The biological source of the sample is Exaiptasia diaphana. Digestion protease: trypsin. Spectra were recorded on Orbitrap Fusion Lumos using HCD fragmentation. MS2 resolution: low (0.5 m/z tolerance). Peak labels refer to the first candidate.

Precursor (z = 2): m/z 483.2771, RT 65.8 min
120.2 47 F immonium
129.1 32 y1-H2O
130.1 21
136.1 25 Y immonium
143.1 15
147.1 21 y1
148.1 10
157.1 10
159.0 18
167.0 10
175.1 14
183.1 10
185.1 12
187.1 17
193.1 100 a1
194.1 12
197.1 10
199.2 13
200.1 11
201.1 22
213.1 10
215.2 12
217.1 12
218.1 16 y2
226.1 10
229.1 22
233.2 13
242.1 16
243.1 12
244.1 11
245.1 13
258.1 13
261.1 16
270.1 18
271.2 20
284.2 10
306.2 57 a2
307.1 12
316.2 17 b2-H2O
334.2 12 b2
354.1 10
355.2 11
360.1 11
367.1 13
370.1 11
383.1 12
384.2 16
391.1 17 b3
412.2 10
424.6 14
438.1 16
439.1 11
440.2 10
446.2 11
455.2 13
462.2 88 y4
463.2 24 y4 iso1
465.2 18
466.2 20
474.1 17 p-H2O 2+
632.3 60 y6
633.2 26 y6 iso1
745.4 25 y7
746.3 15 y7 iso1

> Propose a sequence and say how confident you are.
(cam)-YLGIPFAK (90%)

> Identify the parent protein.
Carboxylesterase type B domain-containing protein (A0A913YND8), residues 51 to 58; number of other genes with the same peptide: 7.

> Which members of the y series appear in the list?
y1, y2, y4, y6 and y7.

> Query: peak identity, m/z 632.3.
m/z 632.3 represents y6, namely the last 6 residues (GIPFAK), charge 1+.

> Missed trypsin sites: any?
Zero.